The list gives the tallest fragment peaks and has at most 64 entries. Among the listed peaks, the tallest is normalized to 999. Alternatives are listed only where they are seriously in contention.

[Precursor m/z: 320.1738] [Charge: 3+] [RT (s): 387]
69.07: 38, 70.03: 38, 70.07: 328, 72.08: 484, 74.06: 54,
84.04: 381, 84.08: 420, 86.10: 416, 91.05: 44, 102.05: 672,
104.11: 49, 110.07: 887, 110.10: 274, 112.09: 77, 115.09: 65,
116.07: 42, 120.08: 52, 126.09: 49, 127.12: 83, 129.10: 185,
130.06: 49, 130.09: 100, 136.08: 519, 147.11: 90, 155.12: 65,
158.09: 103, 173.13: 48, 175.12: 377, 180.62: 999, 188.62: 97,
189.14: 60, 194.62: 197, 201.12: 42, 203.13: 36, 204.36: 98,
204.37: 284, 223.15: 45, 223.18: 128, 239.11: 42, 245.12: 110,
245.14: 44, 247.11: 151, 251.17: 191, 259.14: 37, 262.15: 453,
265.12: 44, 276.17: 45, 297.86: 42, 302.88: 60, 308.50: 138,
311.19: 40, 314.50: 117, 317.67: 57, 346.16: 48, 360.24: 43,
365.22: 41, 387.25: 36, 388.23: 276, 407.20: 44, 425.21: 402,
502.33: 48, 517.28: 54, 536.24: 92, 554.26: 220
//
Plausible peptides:
1. [+26.0157]-KLHEYSR (70%)
2. none of these (30%)
Ions assigned: y1 +R 175.12; y2 +S 262.15; y3 +Y 425.21; y4 +E 554.26; y5^2 +H 346.16; b1 +[+26.0157]-K 155.12; b3^2 +LH 203.13; y1-NH3 158.09; y2-NH3 245.12; y3-H2O 407.20; y4-H2O 536.24; b2-NH3 251.17; b2-NH3^2 126.09; b3-H2O 387.25; b3-NH3 388.23; b3-NH3^2 194.62; b4-NH3 517.28; b4-NH3^2 259.14; a1 127.12; p-NH3^3 314.50; immonium E-H2O 84.04; immonium K-NH3 84.08; immonium L/I 86.10; immonium E 102.05; immonium H 110.07; immonium R-NH3 112.09; immonium Y 136.08

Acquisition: The sample originates from Mus musculus. Conditions of this sample: genotype: wild type; treatment: anti-MCCA antibody pull-down. The peptides result from digestion with trypsin. Instrument: Q Exactive; fragmentation: HCD.